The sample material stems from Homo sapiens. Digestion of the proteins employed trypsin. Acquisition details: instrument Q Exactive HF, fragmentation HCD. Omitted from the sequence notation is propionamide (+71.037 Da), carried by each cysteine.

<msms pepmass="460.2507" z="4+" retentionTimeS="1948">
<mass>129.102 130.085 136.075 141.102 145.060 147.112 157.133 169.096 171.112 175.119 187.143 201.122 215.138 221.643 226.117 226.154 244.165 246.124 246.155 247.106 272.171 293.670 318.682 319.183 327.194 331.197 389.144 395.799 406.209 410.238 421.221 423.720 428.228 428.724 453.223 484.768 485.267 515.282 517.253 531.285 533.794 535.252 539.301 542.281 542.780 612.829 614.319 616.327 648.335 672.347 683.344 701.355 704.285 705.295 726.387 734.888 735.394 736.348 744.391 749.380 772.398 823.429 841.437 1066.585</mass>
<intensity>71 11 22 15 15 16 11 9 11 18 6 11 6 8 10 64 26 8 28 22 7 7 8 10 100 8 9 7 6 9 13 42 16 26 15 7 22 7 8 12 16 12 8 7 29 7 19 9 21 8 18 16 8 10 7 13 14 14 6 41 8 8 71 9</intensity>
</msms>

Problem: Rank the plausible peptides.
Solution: SGPKPFSAPKPQTSPSPK (very high, 99%)

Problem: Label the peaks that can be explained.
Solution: y1 at 147.11; y2 at 244.17; y3 at 331.20; y5 at 515.28; y6 at 616.33; y7 at 744.39; y8 at 841.44; y8^2 at 421.22; y9^2 at 485.27; y10 at 1066.59; y10^2 at 533.79; y12^2 at 612.83; y14^2 at 734.89; b2 at 145.06; b6 at 614.32; b7 at 701.36; b8 at 772.40; y1-H2O at 129.10; y1-NH3 at 130.09; y2-H2O at 226.15; y4-H2O at 410.24; y8-H2O at 823.43; b7-H2O at 683.34; y14^2 M+1 at 735.39

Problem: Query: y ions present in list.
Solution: y1, y2, y3, y5, y6, y7, y8, y9, y10, y12 and y14.